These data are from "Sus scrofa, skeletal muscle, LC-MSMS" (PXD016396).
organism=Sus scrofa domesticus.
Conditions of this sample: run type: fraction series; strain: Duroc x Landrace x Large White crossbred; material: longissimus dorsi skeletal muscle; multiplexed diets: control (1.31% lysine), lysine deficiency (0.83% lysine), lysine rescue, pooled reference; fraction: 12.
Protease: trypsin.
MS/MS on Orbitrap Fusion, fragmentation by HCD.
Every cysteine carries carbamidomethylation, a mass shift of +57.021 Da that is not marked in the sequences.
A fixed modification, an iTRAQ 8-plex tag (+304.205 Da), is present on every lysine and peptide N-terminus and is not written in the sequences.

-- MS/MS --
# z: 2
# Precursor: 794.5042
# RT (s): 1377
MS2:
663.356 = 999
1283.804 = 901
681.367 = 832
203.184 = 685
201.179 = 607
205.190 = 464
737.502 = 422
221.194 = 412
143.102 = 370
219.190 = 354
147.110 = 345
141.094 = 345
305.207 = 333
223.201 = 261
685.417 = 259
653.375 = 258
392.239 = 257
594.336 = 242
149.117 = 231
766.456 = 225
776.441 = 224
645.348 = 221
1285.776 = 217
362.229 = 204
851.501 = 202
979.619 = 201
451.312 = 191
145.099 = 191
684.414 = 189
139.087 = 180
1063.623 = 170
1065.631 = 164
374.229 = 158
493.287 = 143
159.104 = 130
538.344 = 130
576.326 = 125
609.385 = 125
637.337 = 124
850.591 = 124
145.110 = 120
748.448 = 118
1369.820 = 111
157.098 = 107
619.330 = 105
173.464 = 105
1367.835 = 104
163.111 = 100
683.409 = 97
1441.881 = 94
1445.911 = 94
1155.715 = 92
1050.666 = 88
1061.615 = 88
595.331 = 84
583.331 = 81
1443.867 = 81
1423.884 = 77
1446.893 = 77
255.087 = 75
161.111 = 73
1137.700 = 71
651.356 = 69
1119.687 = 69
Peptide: AGNKASK - good, 90%
Mods: only the fixed ones | Theoretical neutral mass: 1586.9872 Da | Intensity explained: 7% | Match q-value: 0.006 | Measured neutral mass: 1586.994 Da | Order not shown by the fragments: A1-G2, N3-K4
Annotated peaks: [(451.312, "y1"), (538.344, "y2"), (609.385, "y3"), (979.619, "b4"), (1050.666, "b5"), (1119.687, "b6-H2O"), (1137.700, "b6"), (1155.715, "y5")]